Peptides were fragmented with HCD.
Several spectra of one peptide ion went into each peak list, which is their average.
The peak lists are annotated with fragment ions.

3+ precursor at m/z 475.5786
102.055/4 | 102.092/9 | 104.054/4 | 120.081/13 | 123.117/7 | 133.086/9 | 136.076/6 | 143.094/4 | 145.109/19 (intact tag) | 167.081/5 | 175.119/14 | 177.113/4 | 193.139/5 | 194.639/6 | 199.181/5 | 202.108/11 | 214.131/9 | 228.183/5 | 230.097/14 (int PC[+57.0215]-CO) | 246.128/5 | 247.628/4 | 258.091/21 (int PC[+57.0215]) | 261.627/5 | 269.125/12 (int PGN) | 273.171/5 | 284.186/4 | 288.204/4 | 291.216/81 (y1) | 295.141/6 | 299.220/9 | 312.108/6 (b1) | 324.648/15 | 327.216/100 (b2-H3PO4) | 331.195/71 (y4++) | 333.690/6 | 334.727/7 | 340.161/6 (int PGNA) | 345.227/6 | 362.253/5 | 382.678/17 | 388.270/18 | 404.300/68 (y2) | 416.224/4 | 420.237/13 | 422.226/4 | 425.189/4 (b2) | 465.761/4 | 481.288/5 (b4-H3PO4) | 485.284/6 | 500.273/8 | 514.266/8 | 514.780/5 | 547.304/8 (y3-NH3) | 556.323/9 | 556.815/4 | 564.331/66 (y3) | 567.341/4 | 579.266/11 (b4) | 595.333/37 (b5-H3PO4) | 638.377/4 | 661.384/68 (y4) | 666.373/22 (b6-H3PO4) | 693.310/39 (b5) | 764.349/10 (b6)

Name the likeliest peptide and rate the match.
1) [+144.1021]-S[+79.9663]LPGNAPC[+57.0215]LK[+144.1021], probability 99%

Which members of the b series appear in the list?
b1, b2, b4, b5 and b6.

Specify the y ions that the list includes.
y1, y2, y3 and y4.

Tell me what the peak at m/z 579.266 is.
The identity of the m/z 579.266 peak is b4: the first 4 residues (SLPG), charge 1+.

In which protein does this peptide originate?
AMP deaminase 2 (Ampd2, Q9DBT5), residues 45 to 54.